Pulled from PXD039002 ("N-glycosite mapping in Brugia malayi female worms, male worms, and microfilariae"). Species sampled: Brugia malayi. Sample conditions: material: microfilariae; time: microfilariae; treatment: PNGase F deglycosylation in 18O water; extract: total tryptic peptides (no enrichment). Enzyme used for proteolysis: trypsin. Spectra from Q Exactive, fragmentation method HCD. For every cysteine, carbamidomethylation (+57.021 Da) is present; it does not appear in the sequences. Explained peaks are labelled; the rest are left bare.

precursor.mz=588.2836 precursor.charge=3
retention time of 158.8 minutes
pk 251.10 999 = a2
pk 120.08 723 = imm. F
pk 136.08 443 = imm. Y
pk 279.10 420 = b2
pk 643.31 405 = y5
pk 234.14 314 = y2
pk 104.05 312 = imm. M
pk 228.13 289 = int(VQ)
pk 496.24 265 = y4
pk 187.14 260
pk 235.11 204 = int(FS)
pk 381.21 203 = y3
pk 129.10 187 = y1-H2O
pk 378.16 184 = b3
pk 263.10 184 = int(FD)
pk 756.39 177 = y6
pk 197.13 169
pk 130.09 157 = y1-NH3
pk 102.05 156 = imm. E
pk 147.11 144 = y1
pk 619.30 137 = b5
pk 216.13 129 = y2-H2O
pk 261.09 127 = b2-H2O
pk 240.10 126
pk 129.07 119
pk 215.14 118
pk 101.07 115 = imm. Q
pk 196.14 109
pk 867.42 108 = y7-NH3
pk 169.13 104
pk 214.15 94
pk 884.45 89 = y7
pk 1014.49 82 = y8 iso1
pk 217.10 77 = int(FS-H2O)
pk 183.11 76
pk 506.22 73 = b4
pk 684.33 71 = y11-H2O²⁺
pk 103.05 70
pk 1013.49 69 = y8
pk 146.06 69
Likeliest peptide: DYVQLMEQIFDFSK, probability 99%
Modified residues: none; Precursor mass error: +0.3 ppm; Share of listed intensity explained: 84%; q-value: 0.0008; Source protein: phosphoglucomutase (alpha-D-glucose-1,6-bisphosphate-dependent) (Bm13746, A0A1I9G399); Protein's organism: Brugia malayi; Measured neutral mass: 1761.829 Da; Residues the ladder does not order: D1-Y2